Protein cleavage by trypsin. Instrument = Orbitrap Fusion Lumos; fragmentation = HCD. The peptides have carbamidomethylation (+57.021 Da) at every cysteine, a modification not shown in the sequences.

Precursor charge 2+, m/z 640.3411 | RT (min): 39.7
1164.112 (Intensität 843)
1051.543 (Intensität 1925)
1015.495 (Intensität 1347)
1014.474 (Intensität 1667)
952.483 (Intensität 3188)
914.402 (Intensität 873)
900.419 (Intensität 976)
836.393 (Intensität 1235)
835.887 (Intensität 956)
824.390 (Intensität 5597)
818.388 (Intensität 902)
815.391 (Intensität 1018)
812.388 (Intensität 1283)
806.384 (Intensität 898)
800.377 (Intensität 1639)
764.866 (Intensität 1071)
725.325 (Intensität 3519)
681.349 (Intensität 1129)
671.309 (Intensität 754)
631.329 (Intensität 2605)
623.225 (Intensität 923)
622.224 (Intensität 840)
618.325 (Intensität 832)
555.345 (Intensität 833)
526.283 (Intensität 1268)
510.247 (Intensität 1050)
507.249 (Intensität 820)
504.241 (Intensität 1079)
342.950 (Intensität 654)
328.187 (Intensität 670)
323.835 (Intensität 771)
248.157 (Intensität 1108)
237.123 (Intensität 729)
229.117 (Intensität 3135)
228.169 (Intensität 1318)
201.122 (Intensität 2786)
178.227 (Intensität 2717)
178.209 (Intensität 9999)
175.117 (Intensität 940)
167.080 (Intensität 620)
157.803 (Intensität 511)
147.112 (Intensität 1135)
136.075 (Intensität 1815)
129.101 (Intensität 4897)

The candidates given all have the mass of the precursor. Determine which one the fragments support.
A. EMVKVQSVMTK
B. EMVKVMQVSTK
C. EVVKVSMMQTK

C (EVVKVSMMQTK). The matched b and y ions number 2 for A, 2 for B and 9 for C.

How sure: 0.99
Identified fragments: 147.112 -> y1; 248.157 -> y2; 507.249 -> y4; 725.325 -> y6; 824.390 -> y7; 952.483 -> y8; 1051.543 -> y9; 526.283 -> y9 2+; 229.117 -> b2; 328.187 -> b3; 555.345 -> b5; 129.101 -> y1-H2O; 806.384 -> y7-H2O; 1015.495 -> b9-NH3; 201.122 -> a2; 631.329 -> precursor-H2O 2+